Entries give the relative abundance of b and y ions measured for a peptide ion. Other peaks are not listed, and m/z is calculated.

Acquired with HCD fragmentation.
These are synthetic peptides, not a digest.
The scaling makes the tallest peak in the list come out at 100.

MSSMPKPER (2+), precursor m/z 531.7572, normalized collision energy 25
175.12 / 15 <y1>
219.08 / 18 <b2>
304.16 / 3 <y2>
306.11 / 23 <b3>
313.68 / 11 <y5 2+>
379.20 / 10 <y6 2+>
401.21 / 14 <y3>
422.72 / 45 <y7 2+>
437.15 / 7 <b4>
466.24 / 31 <y8 2+>
529.31 / 4 <y4>
626.36 / 100 <y5>
757.40 / 8 <y6>
844.43 / 21 <y7>
888.40 / 10 <b8>
931.47 / 11 <y8>

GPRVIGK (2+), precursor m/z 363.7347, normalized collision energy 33
147.11 / 61 <y1>
155.08 / 5 <b2>
204.13 / 77 <y2>
205.63 / 1 <b4 2+>
311.18 / 100 <b3>
317.22 / 9 <y3>
335.22 / 11 <y6 2+>
410.25 / 84 <b4>
416.29 / 5 <y4>
523.34 / 68 <b5>
572.39 / 10 <y5>
580.36 / 96 <b6>
669.44 / 2 <y6>

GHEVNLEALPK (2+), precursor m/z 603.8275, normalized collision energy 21
147.11 / 2 <y1>
195.09 / 100 <b2>
244.17 / 91 <y2>
324.13 / 55 <b3>
357.25 / 9 <y3>
423.20 / 25 <b4>
425.71 / 2 <b8 2+>
428.29 / 15 <y4>
482.25 / 2 <b9 2+>
537.24 / 8 <b5>
557.33 / 8 <y5>
575.32 / 13 <y10 2+>
650.33 / 9 <b6>
670.41 / 8 <y6>
779.37 / 15 <b7>
784.46 / 36 <y7>
850.41 / 17 <b8>
883.52 / 43 <y8>
963.49 / 64 <b9>
1012.57 / 89 <y9>

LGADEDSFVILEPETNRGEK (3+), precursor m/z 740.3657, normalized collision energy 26
147.11 / 9 <y1>
171.11 / 33 <b2>
242.15 / 10 <b3>
357.18 / 18 <b4>
465.74 / 32 <y8 2+>
486.22 / 3 <b5>
530.26 / 5 <y9 2+>
586.80 / 12 <y10 2+>
643.34 / 10 <y11 2+>
692.88 / 11 <y12 2+>
704.37 / 5 <y6>
766.41 / 15 <y13 2+>
809.93 / 28 <y14 2+>
833.41 / 3 <y7>
867.44 / 42 <y15 2+>
930.46 / 68 <y8>
931.96 / 39 <y16 2+>
934.42 / 20 <b9>
972.47 / 3 <b18 2+>
989.47 / 59 <y17 2+>
1024.99 / 39 <y18 2+>
1036.99 / 4 <b19 2+>
1047.50 / 10 <b10>
1053.50 / 100 <y19 2+>
1059.51 / 23 <y9>
1172.59 / 18 <y10>
1285.67 / 9 <y11>

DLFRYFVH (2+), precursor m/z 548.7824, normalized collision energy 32
156.08 / 100 <y1>
229.12 / 4 <b2>
255.15 / 8 <y2>
434.73 / 2 <y6 2+>
491.27 / 10 <y7 2+>
532.29 / 6 <b4>
565.28 / 1 <y4>
695.35 / 10 <b5>
721.38 / 4 <y5>
842.42 / 32 <b6>
868.45 / 10 <y6>
941.49 / 51 <b7>

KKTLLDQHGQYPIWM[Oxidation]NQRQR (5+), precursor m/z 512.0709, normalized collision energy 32
129.10 / 23 <b2 2+>
175.12 / 10 <y1>
257.20 / 5 <b2>
303.18 / 3 <y2>
341.20 / 4 <b9 3+>
345.50 / 3 <y7 3+>
351.19 / 4 <y5 2+>
383.88 / 6 <b10 3+>
415.55 / 15 <y9 3+>
424.71 / 13 <y6 2+>
471.33 / 2 <b4>
482.78 / 3 <b8 2+>
511.29 / 12 <b9 2+>
517.75 / 100 <y7 2+>
570.31 / 3 <b14 3+>
574.29 / 27 <y8 2+>
575.32 / 52 <b10 2+>
577.28 / 4 <y13 3+>
584.41 / 1 <b5>
619.32 / 1 <b15 3+>
622.82 / 40 <y9 2+>
656.85 / 42 <b11 2+>
696.01 / 1 <y16 3+>
699.44 / 2 <b6>
704.35 / 3 <y10 2+>
705.38 / 2 <b12 2+>
767.38 / 2 <y18 3+>
768.38 / 2 <y11 2+>
796.89 / 2 <y12 2+>
1021.58 / 1 <b9>

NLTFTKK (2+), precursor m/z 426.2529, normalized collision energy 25
147.11 / 5 <y1>
228.13 / 26 <b2>
275.21 / 4 <y2>
312.69 / 2 <y5 2+>
329.18 / 4 <b3>
369.23 / 11 <y6 2+>
376.26 / 5 <y3>
523.32 / 17 <y4>
624.37 / 100 <y5>
737.46 / 7 <y6>

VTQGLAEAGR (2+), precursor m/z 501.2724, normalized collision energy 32
175.12 / 9 <y1>
201.12 / 19 <b2>
232.14 / 8 <y2>
252.13 / 2 <y5 2+>
303.18 / 23 <y3>
386.20 / 7 <b4>
401.21 / 5 <y8 2+>
432.22 / 22 <y4>
451.74 / 7 <y9 2+>
503.26 / 49 <y5>
616.34 / 20 <y6>
673.36 / 100 <y7>
801.42 / 42 <y8>
902.47 / 14 <y9>

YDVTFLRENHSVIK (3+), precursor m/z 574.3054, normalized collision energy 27
147.11 / 6 <y1>
260.20 / 6 <y2>
279.10 / 39 <b2>
378.17 / 4 <b3>
446.30 / 2 <y4>
548.32 / 7 <y9 2+>
621.85 / 23 <y10 2+>
672.38 / 74 <y11 2+>
681.83 / 3 <b11 2+>
721.91 / 100 <y12 2+>
731.36 / 3 <b12 2+>
779.42 / 78 <y13 2+>

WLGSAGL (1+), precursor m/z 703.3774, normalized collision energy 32
132.10 / 19 <y1>
189.12 / 52 <y2>
260.16 / 53 <y3>
300.17 / 100 <b2>
347.19 / 14 <y4>
357.19 / 62 <b3>
404.21 / 41 <y5>
444.22 / 19 <b4>
515.26 / 21 <b5>
517.30 / 24 <y6>
572.28 / 12 <b6>

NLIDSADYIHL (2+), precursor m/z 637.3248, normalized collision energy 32
132.10 / 13 <y1>
228.13 / 82 <b2>
269.16 / 100 <y2>
341.22 / 44 <b3>
382.24 / 13 <y3>
545.31 / 10 <y4>
571.78 / 3 <b10 2+>
660.34 / 9 <y5>
731.37 / 10 <y6>
818.40 / 34 <y7>
933.43 / 87 <y8>
1046.52 / 67 <y9>

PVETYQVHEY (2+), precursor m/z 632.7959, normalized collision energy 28
182.08 / 2 <y1>
197.13 / 70 <b2>
311.12 / 3 <y2>
326.17 / 32 <b3>
427.22 / 12 <b4>
448.18 / 49 <y3>
477.74 / 21 <b8 2+>
542.26 / 32 <b9 2+>
547.25 / 15 <y4>
590.28 / 4 <b5>
675.31 / 13 <y5>
718.34 / 9 <b6>
817.41 / 10 <b7>
838.37 / 21 <y6>
939.42 / 38 <y7>
954.47 / 6 <b8>
1068.46 / 100 <y8>
1167.53 / 28 <y9>

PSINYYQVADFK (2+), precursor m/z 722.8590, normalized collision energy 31
147.11 / 24 <y1>
185.09 / 100 <b2>
294.18 / 81 <y2>
298.18 / 17 <b3>
409.21 / 33 <y3>
412.22 / 35 <b4>
480.25 / 52 <y4>
575.28 / 25 <b5>
579.31 / 45 <y5>
707.37 / 30 <y6>
738.35 / 9 <b6>
866.40 / 12 <b7>
870.44 / 81 <y7>
965.47 / 7 <b8>
1033.50 / 51 <y8>
1036.51 / 3 <b9>
1147.54 / 75 <y9>
1151.54 / 12 <b10>
1260.63 / 30 <y10>
1347.66 / 37 <y11>

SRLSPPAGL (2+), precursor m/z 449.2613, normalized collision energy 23
132.10 / 24 <y1>
189.12 / 71 <y2>
244.14 / 2 <b2>
319.68 / 23 <b6 2+>
355.20 / 11 <b7 2+>
357.21 / 10 <y4>
383.71 / 36 <b8 2+>
444.26 / 39 <b4>
454.27 / 37 <y5>
541.30 / 6 <y6>
709.40 / 100 <b7>
766.42 / 58 <b8>